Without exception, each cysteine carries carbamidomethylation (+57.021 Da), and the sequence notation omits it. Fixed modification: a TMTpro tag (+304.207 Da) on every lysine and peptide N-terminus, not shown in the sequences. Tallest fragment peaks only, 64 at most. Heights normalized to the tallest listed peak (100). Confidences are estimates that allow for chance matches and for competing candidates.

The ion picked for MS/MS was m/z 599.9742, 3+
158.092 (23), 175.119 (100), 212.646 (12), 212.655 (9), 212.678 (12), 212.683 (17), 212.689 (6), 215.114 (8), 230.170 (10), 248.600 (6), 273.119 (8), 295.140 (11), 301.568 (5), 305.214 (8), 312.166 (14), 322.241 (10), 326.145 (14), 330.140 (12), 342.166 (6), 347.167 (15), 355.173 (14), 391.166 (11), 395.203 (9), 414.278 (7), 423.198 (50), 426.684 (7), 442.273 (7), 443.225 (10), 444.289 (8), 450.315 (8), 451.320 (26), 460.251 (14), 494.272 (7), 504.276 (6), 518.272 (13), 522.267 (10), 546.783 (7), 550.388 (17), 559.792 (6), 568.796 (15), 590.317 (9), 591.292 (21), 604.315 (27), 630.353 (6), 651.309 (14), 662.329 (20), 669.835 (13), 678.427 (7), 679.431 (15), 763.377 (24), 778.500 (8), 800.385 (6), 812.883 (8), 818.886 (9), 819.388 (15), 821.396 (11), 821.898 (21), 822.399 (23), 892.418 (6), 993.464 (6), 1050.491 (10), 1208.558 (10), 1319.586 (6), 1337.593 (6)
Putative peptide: REGTGTETAMIGDR
Confidence in the match: 0.99
PTMs: only the fixed ones
Matched intensity: 44%
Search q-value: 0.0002
Observed mass: 1796.901 Da
Order not shown by the fragments: G3-T4, G12-D13
What each peak is: y1-NH3 = 158.092 | y1 = 175.119 | y2-NH3 = 273.119 | tag ion = 305.214 | y3-NH3 = 330.140 | y3 = 347.167 | y4-NH3 = 443.225 | y4 = 460.251 | b7^2+ = 518.272 | b8-H2O^2+ = 559.792 | b8^2+ = 568.796 | y5 = 591.292 | b9^2+ = 604.315 | b3-NH3 = 630.353 | y6 = 662.329 | b10^2+ = 669.835 | y7 = 763.377 | y8 = 892.418 | y9 = 993.464 | y10 = 1050.491 | y12 = 1208.558 | y13-H2O = 1319.586 | y13 = 1337.593

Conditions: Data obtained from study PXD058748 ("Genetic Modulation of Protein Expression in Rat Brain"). The origin of the sample is Rattus norvegicus. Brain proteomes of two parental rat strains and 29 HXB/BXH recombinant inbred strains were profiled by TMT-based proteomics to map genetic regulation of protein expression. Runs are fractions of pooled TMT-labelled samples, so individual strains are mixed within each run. Sample conditions: material: whole brain. For digestion, trypsin was used. Acquired on Orbitrap Fusion with HCD.